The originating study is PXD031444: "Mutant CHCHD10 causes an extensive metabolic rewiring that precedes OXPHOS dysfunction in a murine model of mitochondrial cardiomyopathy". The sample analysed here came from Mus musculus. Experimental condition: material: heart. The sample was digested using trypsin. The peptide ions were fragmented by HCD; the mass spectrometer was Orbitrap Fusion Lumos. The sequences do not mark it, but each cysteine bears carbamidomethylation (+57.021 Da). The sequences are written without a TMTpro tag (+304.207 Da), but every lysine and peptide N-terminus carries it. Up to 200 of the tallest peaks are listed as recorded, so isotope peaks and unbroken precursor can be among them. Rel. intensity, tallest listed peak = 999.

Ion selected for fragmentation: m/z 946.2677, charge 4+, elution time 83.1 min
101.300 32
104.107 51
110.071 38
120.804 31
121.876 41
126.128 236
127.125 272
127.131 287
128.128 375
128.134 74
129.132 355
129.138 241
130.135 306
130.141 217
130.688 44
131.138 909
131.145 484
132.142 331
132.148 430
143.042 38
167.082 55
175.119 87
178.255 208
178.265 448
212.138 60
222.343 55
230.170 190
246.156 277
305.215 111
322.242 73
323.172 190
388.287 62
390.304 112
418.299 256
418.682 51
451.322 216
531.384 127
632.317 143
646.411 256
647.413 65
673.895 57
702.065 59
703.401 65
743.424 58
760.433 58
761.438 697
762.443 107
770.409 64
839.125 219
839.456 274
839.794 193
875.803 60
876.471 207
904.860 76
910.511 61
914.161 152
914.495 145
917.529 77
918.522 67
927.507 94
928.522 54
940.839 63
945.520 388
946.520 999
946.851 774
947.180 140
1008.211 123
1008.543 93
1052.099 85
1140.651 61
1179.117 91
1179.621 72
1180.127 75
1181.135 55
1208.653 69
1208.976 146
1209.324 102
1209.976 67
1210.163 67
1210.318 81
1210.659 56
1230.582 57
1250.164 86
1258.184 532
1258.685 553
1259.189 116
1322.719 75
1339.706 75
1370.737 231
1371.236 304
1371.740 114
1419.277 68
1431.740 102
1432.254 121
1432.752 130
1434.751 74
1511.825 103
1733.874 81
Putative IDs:
- ILDDPSPPQPGEEKLAALTAGGRVEWAEAR	probable, 90%
Modifications: only the fixed ones; Precursor error: +3.2 ppm; Matched intensity: 59%; Protein's organism: Mus musculus; Neutral mass: 3781.042 Da; Order not fixed by the main ion series: P5-S6, P8-Q9, P10-E13, K14-E25, W26-E28
Fragment ions:
m/z 126.128: tag reporter
m/z 127.125: tag reporter
m/z 127.131: tag reporter
m/z 128.128: tag reporter
m/z 128.134: tag reporter
m/z 129.132: tag reporter
m/z 129.138: tag reporter
m/z 130.135: tag reporter
m/z 130.141: tag reporter
m/z 131.138: tag reporter
m/z 131.145: tag reporter
m/z 132.142: tag reporter
m/z 132.148: tag reporter
m/z 175.119: y1
m/z 246.156: y2
m/z 305.215: whole tag
m/z 323.172: int PPQ
m/z 390.304: a1
m/z 418.299: b1
m/z 531.384: b2
m/z 632.317: y5
m/z 646.411: b3
m/z 647.413: b3 M+1
m/z 743.424: b4-H2O
m/z 761.438: b4
m/z 762.443: b4 M+1
m/z 770.409: y15-H2O(2+)
m/z 839.125: y21(3+)
m/z 839.456: y21(3+) M+1
m/z 839.794: y21(3+) M+2
m/z 914.161: y23(3+)
m/z 914.495: y23(3+) M+1
m/z 927.507: b6-H2O
m/z 1052.099: y17(2+)
m/z 1258.184: y21(2+)
m/z 1258.685: y21(2+) M+1
m/z 1259.189: y21(2+) M+2
m/z 1370.737: y23(2+)
m/z 1371.236: y23(2+) M+1
m/z 1371.740: y23(2+) M+2
m/z 1419.277: y24(2+)